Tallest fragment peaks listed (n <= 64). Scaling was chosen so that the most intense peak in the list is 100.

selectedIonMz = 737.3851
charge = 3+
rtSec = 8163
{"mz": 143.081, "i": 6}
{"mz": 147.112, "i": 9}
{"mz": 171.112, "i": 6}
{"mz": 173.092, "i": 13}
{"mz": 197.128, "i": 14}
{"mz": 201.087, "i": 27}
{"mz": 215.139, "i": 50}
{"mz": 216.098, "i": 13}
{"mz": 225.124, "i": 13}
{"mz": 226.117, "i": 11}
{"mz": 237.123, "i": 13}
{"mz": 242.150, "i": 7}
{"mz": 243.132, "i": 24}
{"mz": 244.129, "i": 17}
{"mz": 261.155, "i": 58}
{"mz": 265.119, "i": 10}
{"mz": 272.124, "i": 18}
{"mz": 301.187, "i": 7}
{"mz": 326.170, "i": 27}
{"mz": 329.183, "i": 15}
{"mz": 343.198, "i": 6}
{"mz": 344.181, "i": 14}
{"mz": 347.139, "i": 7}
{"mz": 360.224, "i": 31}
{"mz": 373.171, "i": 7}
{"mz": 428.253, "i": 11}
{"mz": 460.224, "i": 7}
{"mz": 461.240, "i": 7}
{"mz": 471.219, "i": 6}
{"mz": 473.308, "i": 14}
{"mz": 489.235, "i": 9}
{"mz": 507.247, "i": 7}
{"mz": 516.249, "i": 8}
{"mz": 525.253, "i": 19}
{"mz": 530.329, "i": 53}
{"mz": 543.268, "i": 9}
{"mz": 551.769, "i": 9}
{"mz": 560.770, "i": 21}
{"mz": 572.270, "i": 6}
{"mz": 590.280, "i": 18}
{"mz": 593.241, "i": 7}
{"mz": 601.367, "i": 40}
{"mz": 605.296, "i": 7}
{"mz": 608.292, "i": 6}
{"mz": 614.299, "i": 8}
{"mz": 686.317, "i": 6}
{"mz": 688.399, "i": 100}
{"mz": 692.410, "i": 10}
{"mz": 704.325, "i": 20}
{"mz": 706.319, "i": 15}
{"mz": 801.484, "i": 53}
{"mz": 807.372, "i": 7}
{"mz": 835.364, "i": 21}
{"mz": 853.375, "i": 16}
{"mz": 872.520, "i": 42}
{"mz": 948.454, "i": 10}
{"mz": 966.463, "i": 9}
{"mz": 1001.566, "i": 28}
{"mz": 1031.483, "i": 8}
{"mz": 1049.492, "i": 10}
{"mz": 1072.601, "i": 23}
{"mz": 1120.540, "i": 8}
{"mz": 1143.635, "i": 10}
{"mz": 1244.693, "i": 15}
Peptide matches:
#1 ELTYTGGMITAAEALSAGLVNK (almost certain, 99%)
Monoisotopic mass: 2209.1300 Da; Cleavages seen: 18 of 21; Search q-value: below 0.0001; Precursor neutral mass: 2209.133 Da; Order taken from the database: E1-L2, G6-M8
Fragment annotation:
- 688.399: y(7)+
- 261.155: y(2)+
- 801.484: y(8)+
- 530.329: y(5)+
- 215.139: a(2)+
- 872.520: y(9)+
- 601.367: y(6)+
- 360.224: y(3)+
- 1001.566: y(10)+
- 326.170: b(3)-H2O+
- 201.087: internal AE
- 243.132: b(2)+
- 1072.601: y(11)+
- 835.364: b(8)-H2O+
- 704.325: b(7)-H2O+
- 590.280: b(5)-H2O+
- 272.124: internal AAE
- 244.129: y(2)-NH3+
- 853.375: b(8)+
- 329.183: internal LSAG
- 1244.693: y(13)+
- 473.308: y(4)+
- 344.181: b(3)+
- 237.123: internal TY-CO
- 173.092: internal TA
- 225.124: b(2)-H2O+
- 216.098: internal TGG
- 428.253: y(9)-NH3++
- 1049.492: b(10)-H2O+
- 948.454: b(9)-H2O+
- 1143.635: y(12)+
- 265.119: internal TY
- 489.235: b(4)-H2O+
- 966.463: b(9)+
- 147.112: y(1)+
- 1120.540: b(11)-H2O+
- 373.171: internal TAAE
- 507.247: b(4)+
- 301.187: y(6)++
- 347.139: internal TGGM
- 242.150: internal AGL
- 343.198: y(3)-NH3+
- 143.081: internal AA
- 608.292: b(5)+
- 171.112: internal GL

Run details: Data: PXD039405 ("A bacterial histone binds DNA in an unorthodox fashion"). Sample conditions: organism: Bdellovibrio bacteriovorus; material: cells; extract: whole cell extract; method: Q Exactive, HCD, 120 min gradient. The peptides come from proteins digested with trypsin. How were the ions fragmented? By HCD.